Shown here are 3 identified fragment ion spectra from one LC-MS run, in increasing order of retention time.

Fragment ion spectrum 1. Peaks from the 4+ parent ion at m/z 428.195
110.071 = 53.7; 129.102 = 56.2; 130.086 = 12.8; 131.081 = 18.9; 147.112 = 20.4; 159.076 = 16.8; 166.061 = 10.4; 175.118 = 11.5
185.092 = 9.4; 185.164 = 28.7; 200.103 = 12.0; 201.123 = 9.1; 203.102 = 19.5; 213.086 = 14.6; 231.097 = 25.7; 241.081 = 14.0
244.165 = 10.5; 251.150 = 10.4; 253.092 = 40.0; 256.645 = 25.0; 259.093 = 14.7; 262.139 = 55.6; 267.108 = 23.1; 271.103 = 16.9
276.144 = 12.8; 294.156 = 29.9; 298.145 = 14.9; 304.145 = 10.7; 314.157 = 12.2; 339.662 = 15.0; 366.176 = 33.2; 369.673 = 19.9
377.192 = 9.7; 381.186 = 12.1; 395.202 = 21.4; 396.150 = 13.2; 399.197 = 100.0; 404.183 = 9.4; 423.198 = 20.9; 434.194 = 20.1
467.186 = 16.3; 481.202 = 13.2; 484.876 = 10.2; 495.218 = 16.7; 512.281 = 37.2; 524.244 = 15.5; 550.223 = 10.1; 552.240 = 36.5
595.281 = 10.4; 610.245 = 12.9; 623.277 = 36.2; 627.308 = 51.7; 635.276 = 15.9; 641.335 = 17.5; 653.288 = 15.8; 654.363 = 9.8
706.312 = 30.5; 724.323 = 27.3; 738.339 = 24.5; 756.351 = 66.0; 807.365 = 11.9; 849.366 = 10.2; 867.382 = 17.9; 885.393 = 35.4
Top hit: TGVHEEATEEDIHDK
P(correct): 0.99
What each peak is:
m/z 110.071: imm. H
m/z 129.102: y1-H2O
m/z 130.086: y1-NH3
m/z 131.081: a2
m/z 147.112: y1
m/z 159.076: b2
m/z 200.103: y3++
m/z 203.102: TE-CO internal
m/z 213.086: TE-H2O internal
m/z 231.097: TE internal
m/z 241.081: EE-H2O internal
m/z 251.150: IH internal
m/z 253.092: HD internal
m/z 256.645: y4++
m/z 259.093: EE internal
m/z 262.139: y2
m/z 267.108: HE internal
m/z 294.156: GVH internal
m/z 314.157: y5++
m/z 366.176: VHE internal
m/z 369.673: y6-H2O++
m/z 377.192: b4-H2O
m/z 381.186: y3-H2O
m/z 395.202: b4
m/z 396.150: HEE internal
m/z 399.197: y3
m/z 404.183: b8-H2O++
m/z 423.198: GVHE internal
m/z 434.194: y7-H2O++
m/z 467.186: HEEA internal
m/z 481.202: DIHD internal
m/z 484.876: y12+++
m/z 495.218: VHEE internal
m/z 512.281: y4
m/z 524.244: b5
m/z 627.308: y5
m/z 635.276: b6-H2O
m/z 653.288: b6
m/z 706.312: b7-H2O
m/z 724.323: b7
m/z 738.339: y6-H2O
m/z 756.351: y6
m/z 807.365: b8-H2O
m/z 867.382: y7-H2O
m/z 885.393: y7

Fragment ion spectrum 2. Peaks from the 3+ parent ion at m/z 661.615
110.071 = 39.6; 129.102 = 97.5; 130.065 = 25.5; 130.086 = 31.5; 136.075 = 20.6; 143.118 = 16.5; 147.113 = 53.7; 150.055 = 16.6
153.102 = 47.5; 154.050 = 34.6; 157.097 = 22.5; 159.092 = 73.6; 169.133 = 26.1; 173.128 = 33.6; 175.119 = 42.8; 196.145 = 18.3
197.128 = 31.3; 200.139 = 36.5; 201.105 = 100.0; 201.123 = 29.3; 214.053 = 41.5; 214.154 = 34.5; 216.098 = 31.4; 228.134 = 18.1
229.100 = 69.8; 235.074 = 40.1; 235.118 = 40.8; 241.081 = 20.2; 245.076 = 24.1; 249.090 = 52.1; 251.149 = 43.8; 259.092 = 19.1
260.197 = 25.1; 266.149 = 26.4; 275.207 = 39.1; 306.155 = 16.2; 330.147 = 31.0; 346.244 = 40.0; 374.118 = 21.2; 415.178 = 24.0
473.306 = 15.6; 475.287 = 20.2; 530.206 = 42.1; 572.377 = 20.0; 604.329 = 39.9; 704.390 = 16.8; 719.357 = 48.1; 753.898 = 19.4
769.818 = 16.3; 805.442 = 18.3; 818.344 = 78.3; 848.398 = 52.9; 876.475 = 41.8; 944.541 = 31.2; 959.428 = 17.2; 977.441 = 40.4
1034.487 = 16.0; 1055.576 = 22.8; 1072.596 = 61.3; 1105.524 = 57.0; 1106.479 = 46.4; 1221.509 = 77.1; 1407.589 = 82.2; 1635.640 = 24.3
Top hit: ISM[+15.9949]PMWDEEEDEEAKK
P(correct): 0.99
What each peak is:
m/z 129.102: y1-H2O
m/z 130.086: y1-NH3
m/z 147.113: y1
m/z 159.092: imm. W
m/z 173.128: a2
m/z 201.123: b2
m/z 275.207: y2
m/z 330.147: b3-H2O
m/z 346.244: y3
m/z 374.118: DEE internal
m/z 415.178: PMW internal
m/z 475.287: y4
m/z 530.206: PMWD internal
m/z 604.329: y5
m/z 719.357: y6
m/z 769.818: y12++
m/z 818.344: y13++
m/z 848.398: y7
m/z 959.428: y8-H2O
m/z 977.441: y8
m/z 1106.479: y9
m/z 1221.509: y10
m/z 1407.589: y11

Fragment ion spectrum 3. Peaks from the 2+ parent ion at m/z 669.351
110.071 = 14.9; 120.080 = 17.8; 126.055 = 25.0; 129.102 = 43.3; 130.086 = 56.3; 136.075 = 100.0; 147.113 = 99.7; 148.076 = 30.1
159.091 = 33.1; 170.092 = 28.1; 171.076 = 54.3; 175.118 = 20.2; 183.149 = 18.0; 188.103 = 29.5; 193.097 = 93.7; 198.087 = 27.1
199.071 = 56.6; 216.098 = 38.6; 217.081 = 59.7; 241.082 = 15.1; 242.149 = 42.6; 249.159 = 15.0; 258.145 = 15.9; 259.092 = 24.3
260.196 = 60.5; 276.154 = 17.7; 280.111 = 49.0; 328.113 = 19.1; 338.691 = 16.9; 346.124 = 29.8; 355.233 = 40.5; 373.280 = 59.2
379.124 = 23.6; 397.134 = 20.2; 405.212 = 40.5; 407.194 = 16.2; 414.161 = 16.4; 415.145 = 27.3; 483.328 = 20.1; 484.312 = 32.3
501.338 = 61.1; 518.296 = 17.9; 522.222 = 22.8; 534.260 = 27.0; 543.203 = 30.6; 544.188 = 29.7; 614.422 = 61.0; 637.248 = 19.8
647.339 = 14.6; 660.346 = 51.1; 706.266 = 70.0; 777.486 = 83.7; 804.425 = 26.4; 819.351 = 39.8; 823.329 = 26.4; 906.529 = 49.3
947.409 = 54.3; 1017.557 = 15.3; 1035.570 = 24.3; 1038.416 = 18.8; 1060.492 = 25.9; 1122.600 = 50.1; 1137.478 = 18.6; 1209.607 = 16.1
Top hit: QSSEEYIQLLK
P(correct): 0.99
What each peak is:
m/z 129.102: y1-H2O
m/z 130.086: y1-NH3
m/z 136.075: imm. Y
m/z 147.113: y1
m/z 188.103: a2
m/z 198.087: b2-H2O
m/z 199.071: b2-NH3
m/z 216.098: b2
m/z 217.081: SE internal
m/z 241.082: EE-H2O internal
m/z 242.149: IQ internal
m/z 259.092: EE internal
m/z 260.196: y2
m/z 328.113: SEE-H2O internal
m/z 346.124: SEE internal
m/z 355.233: IQL internal
m/z 373.280: y3
m/z 405.212: YIQ internal
m/z 414.161: b4-H2O
m/z 415.145: b4-NH3
m/z 483.328: y4-H2O
m/z 484.312: y4-NH3
m/z 501.338: y4
m/z 518.296: YIQL internal
m/z 543.203: b5-H2O
m/z 544.188: b5-NH3
m/z 614.422: y5
m/z 660.346: parent-H2O++
m/z 706.266: b6-H2O
m/z 777.486: y6
m/z 819.351: b7-H2O
m/z 906.529: y7
m/z 947.409: b8-H2O
m/z 1017.557: y8-H2O
m/z 1035.570: y8
m/z 1060.492: b9-H2O
m/z 1122.600: y9

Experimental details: Taxonomy: Homo sapiens. Experimental condition: clinical group: histologically normal; time: adult; material: B cells; extract: basic reversed-phase peptide fractionation; method: basic reversed-phase fractionation, LTQ Orbitrap Elite; fraction: 08. Ion dissociation was performed by HCD.